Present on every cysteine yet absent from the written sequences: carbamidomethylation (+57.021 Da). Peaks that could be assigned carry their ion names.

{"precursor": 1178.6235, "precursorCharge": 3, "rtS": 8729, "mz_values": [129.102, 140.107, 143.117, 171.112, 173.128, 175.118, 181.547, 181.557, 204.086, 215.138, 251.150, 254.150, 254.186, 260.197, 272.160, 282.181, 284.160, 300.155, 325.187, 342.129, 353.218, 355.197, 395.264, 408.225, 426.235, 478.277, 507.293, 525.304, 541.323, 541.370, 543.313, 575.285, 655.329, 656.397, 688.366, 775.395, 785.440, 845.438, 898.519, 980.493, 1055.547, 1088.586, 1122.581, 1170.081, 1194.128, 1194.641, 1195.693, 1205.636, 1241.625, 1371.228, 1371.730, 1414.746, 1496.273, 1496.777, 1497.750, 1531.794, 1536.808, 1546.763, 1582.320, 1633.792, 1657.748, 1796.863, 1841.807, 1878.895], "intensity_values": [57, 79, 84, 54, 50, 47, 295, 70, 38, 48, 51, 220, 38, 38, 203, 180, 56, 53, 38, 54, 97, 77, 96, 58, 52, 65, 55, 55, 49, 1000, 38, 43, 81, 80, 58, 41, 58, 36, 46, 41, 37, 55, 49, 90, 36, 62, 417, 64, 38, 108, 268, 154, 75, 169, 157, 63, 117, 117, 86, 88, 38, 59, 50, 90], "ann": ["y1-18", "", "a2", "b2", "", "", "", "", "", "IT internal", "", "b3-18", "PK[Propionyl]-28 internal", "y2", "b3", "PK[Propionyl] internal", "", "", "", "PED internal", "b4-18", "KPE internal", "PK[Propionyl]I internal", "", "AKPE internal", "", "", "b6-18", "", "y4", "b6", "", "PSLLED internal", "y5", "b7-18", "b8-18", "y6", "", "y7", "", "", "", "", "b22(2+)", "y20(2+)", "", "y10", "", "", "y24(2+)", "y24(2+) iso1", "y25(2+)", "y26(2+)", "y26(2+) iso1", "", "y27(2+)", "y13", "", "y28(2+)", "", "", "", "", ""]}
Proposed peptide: GITVTAYSPLGSPDRPWAKPEDPSLLEDPK[Propionyl]IK
Confidence: weak, 40%
Lower-ranked matches: none of these [weak, 60%]

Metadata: The study covers Escherichia coli and Homo sapiens. Live, formaldehyde-fixed or fixed+permeabilized A549 cells labeled with 1 mM NHS ester for 30 min, Tris-quenched, formaldehyde reversed by boiling, SP3 cleanup, trypsin digest, C18 ZipTip; nanoLC C18 50 cm, Orbitrap Eclipse DDA stepped HCD. Sample details: strain: A549; material: cells; treatment: 4% formaldehyde fixation; dose: 1 mM labeling reagent; time: 30 min labeling; medium: Ham's F-12K with 10% FBS. The peptides result from digestion with trypsin. Spectra were acquired by HCD fragmentation; the instrument was Orbitrap Eclipse.